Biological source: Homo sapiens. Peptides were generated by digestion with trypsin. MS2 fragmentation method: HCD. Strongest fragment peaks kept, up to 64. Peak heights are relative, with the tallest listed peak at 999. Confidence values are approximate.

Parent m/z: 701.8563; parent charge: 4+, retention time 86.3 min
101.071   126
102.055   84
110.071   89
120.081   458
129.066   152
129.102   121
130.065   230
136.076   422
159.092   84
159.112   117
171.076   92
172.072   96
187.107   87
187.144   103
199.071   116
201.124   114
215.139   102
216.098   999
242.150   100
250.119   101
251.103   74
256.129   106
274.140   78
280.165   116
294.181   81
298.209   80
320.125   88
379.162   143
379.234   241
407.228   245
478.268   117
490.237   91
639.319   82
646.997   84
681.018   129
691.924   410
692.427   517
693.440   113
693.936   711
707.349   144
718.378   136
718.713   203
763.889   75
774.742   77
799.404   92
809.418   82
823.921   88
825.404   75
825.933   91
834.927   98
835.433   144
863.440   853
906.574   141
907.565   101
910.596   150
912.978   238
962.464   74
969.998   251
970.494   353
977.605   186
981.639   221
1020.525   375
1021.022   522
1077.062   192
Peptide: TNYSSVLTNVGAALHGFHDVMKDISK
Reliability: highly likely
Mods: none; Elemental formula: C123H194N34O39S; Calculated mass: 2803.3963 Da; Precursor mass error: -0.1 ppm; Share of listed intensity explained: 60%; Protein match: Protein phosphatase 1 regulatory subunit 21 (PPP1R21, Q6ZMI0); Position in protein: 418-443; Observed mass: 2803.396 Da; Order taken from the database: T1-N2, S4-V6, H15-K26
Peaks accounted for:
  101.071 internal GA-CO
  110.071 imm H
  120.081 imm F
  129.066 internal GA
  129.102 y1-H2O
  136.076 imm Y
  159.112 internal SV-CO
  187.107 internal SV
  187.144 internal LT-CO
  199.071 b2-NH3
  201.124 internal IS
  215.139 internal LT
  216.098 b2
  251.103 internal YS
  256.129 internal SSV-H2O
  274.140 internal SSV
  379.162 b3
  646.997 y18+++
  707.349 y12++
  718.378 y20+++
  718.713 y20+++ isotope
  763.889 y13++
  799.404 y14++
  809.418 y23+++
  825.933 y15-H2O++
  834.927 y15++
  835.433 y15++ isotope
  863.440 y16++
  912.978 y17++
  962.464 b9-H2O
  969.998 y18++
  970.494 y18++ isotope
  1020.525 y19++
  1021.022 y19++ isotope
  1077.062 y20++